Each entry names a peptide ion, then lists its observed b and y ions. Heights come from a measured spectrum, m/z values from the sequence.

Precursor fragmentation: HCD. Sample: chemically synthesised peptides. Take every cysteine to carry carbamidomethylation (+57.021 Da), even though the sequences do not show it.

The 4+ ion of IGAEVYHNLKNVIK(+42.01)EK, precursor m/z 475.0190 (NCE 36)
147.113=18 = y1|171.113=18 = b2|242.150=3 = b3|276.155=26 = y2|371.193=1 = b4|385.695=1 = b7(2+)|422.251=3 = y10(3+)|446.261=100 = y3|450.779=6 = y7(2+)|470.261=3 = b5
476.605=3 = y11(3+)|509.628=1 = y12(3+)|541.307=4 = b14(3+)|559.345=67 = y4|564.343=11 = y9(2+)|576.321=3 = y14(3+)|595.328=1 = y15(3+)|620.328=3 = b11(2+)|632.872=55 = y10(2+)|658.413=34 = y5
714.404=44 = y11(2+)|763.938=27 = y12(2+)|770.383=5 = b7|772.456=56 = y6|828.459=17 = y13(2+)|884.426=13 = b8|900.551=24 = y7|1013.635=15 = y8|1127.678=28 = y9|1264.737=4 = y10

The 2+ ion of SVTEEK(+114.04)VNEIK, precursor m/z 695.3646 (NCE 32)
147.113=30 = y1|187.108=62 = b2|260.197=34 = y2|288.155=20 = b3|389.239=8 = y3|417.198=3 = b4|487.269=8 = y7(2+)|503.282=48 = y4|546.241=4 = b5|551.791=4 = y8(2+)
602.351=53 = y5|651.849=2 = y10(2+)|788.378=4 = b6|844.489=50 = y6|887.447=7 = b7|973.531=72 = y7|1102.574=49 = y8|1130.532=5 = b9|1203.622=100 = y9|1243.616=2 = b10

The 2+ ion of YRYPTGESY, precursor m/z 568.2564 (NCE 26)
182.081=57 = y1|269.113=70 = y2|320.172=10 = b2|434.203=10 = b7(2+)|477.719=16 = b8(2+)|483.235=10 = b3|580.288=1 = b4|681.336=21 = b5|738.357=14 = b6|816.341=9 = y7
867.400=100 = b7|954.432=57 = b8|972.442=3 = y8

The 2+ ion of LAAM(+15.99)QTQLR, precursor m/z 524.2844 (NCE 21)
175.119=7 = y1|185.128=21 = b2|256.166=7 = b3|288.203=7 = y2|396.705=7 = y6(2+)|403.201=7 = b4|432.224=100 = y7(2+)|467.742=29 = y8(2+)|517.309=14 = y4|645.368=21 = y5
792.403=14 = y6|863.440=36 = y7|934.477=7 = y8

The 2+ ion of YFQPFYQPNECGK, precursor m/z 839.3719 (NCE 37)
147.113=13 = y1|204.134=8 = y2|311.139=19 = b2|364.165=26 = y3|439.198=8 = b3|493.208=10 = y4|536.250=11 = b4|607.250=10 = y5|704.303=100 = y6|832.362=5 = y7
995.425=7 = y8|1239.546=15 = y10

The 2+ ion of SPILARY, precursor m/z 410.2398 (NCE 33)
182.081=2 = y1|185.092=21 = b2|298.176=5 = b3|338.182=3 = y2|366.724=16 = y6(2+)|409.219=26 = y3|482.297=1 = b5|522.303=100 = y4|635.388=72 = y5|732.440=7 = y6

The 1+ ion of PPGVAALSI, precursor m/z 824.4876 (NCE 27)
195.113=3 = b2|219.134=4 = y2|252.134=8 = b3|332.218=3 = y3|351.203=53 = b4|403.255=2 = y4|422.240=44 = b5|474.292=1 = y5|493.277=58 = b6|573.361=2 = y6
606.361=100 = b7|630.382=5 = y7|693.393=38 = b8|727.435=41 = y8